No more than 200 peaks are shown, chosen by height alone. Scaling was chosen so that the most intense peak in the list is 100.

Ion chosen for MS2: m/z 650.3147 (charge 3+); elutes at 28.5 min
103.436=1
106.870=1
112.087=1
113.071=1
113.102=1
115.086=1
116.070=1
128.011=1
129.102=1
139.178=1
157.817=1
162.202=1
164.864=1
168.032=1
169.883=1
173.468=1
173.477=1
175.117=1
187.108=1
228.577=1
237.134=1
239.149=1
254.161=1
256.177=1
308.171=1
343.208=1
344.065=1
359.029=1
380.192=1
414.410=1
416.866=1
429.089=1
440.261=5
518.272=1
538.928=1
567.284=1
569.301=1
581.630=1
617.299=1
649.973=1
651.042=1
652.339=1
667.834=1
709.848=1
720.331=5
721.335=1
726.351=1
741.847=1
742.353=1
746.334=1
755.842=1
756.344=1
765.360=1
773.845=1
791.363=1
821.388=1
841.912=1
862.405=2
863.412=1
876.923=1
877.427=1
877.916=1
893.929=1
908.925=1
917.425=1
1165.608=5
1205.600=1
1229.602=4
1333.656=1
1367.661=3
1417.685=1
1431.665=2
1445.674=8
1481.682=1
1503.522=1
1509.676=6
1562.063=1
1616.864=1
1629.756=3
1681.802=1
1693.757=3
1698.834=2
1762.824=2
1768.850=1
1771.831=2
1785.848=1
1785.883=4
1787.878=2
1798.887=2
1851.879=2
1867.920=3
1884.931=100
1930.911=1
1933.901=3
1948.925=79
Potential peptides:
  VRFDSDAASQRM[Oxidation]EPRAP	0.90
PTMs: oxidation on M12 | Monoisotopic mass: 1947.9221 Da | Mass error: +0.1 ppm | Matched intensity: 50% | Bond coverage: 12 of 16 | Protein's organism: Homo sapiens | Residues whose order the peaks leave open: V1-R2, S5-D6, S9-R11
Assigned peaks: imm. R-NH3 at 112.087, y1 at 116.070, y2 at 187.108, b2-NH3 at 239.149, b2 at 256.177, y3 at 343.208, y4 at 440.261, b4 at 518.272, y5 at 569.301, b11²⁺ at 617.299, y6-CH4SO at 652.339, b6 at 720.331, b6 isotope at 721.335, y14-CH4SO²⁺ at 741.847, y14-CH4SO²⁺ isotope at 742.353, b13-H2O²⁺ at 746.334, y14²⁺ at 773.845, b7 at 791.363, b8 at 862.405, b8 isotope at 863.412, b16-NH3²⁺ at 908.925, y11-CH4SO at 1165.608, y11 at 1229.602, y13-CH4SO at 1367.661, y13 at 1431.665, b13-CH4SO at 1445.674, a13 at 1481.682, b13 at 1509.676, y15-CH4SO at 1629.756, y15 at 1693.757, b15-CH4SO at 1698.834, b15 at 1762.824, parent at 1948.925

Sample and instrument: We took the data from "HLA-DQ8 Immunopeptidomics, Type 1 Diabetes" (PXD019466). The sample was sourced from Homo sapiens. Sample conditions: material: B lymphoblastoid cells (EBV-transformed), HLA-DQ8 immunopurified peptides; extract: anti-HLA-DQ immunoaffinity, acid elution. The analysis was done without digesting the sample with a protease. Analysis was carried out on Orbitrap Fusion.